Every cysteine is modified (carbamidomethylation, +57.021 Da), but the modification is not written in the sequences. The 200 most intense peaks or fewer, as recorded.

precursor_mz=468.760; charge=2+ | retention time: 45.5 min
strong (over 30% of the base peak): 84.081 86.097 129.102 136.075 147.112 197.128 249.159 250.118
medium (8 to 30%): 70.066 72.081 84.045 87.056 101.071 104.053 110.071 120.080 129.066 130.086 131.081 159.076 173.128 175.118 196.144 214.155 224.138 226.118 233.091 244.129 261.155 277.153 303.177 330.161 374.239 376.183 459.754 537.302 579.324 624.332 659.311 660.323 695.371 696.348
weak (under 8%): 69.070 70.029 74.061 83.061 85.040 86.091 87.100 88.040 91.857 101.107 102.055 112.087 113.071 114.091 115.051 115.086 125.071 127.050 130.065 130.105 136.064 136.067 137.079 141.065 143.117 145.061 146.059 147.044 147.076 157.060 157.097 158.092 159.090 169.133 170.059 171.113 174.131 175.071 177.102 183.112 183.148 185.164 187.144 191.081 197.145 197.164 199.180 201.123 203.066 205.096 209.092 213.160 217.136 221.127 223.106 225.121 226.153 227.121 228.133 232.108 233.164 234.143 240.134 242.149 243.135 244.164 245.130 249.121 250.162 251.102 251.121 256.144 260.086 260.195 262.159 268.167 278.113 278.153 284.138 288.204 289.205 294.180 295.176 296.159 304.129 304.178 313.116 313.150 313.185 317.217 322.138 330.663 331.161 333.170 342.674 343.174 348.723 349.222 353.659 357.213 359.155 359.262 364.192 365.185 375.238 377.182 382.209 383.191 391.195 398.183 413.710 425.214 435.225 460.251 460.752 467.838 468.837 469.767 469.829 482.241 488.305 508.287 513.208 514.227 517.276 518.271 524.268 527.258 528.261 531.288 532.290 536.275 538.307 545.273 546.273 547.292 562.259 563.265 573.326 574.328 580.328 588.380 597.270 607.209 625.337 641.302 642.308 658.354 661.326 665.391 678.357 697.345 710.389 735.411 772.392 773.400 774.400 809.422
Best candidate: QLASYLNK
P(correct): 0.99
PTMs: none | Intensity explained: 44% | Order taken from the database: Q1-L2
Interpreted peaks:
84.045  Imm-Q-NH3
84.081  Imm-K-NH3
86.097  Imm-L/I
87.056  Imm-N
87.100  Imm-L/I 13C
101.071  a1
101.107  Imm-K
129.102  y1-H2O
130.086  y1-NH3
130.105  y1-H2O 13C
136.075  Imm-Y
137.079  Imm-Y 13C
147.112  y1
214.155  a2
224.138  b2-H2O
225.121  b2-NH3
242.149  b2
244.129  y2-NH3
245.130  y2-NH3 13C
261.155  y2
262.159  y2 13C
295.176  b3-H2O
296.159  b3-NH3
304.129  internal-ASY-H2O
313.185  b3
322.138  internal-ASY
357.213  y3-NH3
374.239  y3
382.209  b4-H2O
383.191  b4-NH3
391.195  internal-YLN
435.225  internal-LASY
459.754  precursor-H2O^2+
460.251  precursor-H2O^2+ 13C
460.752  precursor-H2O^2+ 13C2
537.302  y4
538.307  y4 13C
545.273  b5-H2O
546.273  b5-H2O 13C
624.332  y5
625.337  y5 13C
658.354  b6-H2O
695.371  y6
772.392  b7-H2O

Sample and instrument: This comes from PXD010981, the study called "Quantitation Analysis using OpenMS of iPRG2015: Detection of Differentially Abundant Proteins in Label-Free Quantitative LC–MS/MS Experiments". Source organism: Saccharomyces cerevisiae. Conditions of this sample: strain: S288c (ATCC 204508); material: tryptic digest of whole cells with spiked-in protein digests; spike-in mixture: sample 1. The proteins were cleaved with trypsin. Peptides were fragmented with HCD and the spectra were recorded on Q Exactive.